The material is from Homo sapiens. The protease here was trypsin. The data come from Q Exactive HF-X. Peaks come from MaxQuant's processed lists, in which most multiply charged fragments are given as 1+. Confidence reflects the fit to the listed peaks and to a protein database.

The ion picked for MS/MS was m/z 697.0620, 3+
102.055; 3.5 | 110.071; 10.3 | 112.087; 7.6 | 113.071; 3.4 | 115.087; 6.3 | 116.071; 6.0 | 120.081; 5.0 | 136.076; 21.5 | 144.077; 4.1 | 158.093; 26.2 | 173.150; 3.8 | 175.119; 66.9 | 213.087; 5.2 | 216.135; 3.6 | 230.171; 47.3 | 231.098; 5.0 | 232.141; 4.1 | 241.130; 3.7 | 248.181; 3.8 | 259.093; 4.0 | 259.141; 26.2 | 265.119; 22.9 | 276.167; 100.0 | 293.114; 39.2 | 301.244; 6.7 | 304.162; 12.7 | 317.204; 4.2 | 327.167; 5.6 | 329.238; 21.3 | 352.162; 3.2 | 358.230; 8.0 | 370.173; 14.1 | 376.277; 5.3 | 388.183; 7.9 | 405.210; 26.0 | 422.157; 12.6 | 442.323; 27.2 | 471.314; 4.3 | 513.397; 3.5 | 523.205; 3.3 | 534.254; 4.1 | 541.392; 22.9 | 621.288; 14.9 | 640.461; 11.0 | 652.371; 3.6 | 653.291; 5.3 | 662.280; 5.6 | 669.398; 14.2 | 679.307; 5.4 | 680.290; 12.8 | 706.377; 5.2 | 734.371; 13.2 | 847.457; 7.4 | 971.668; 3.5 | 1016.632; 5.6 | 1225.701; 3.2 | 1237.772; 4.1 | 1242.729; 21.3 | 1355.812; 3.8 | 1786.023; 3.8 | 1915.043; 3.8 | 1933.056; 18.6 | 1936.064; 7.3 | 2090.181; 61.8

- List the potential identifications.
  (+229.16)-SC(+57.02)GSLLPELK(+229.16)LEER
How sure: 0.99

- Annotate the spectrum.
  imm E	102.055
imm R-NH3	112.087
y1-NH3	158.093
y1	175.119
cleaved tag	230.171
y2	304.162
b1	317.204
b3	534.254
b4	621.288
y9-H2O^2	669.398
a5	706.377
b5	734.371
b6	847.457
y6	1016.632
y8-NH3	1225.701
y8	1242.729
y9	1355.812
b12	1786.023

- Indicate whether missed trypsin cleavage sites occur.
  Yes; the enzyme missed 1, after K10.

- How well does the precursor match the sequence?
  Theoretical m/z = 697.0624, thus error = -0.6 ppm.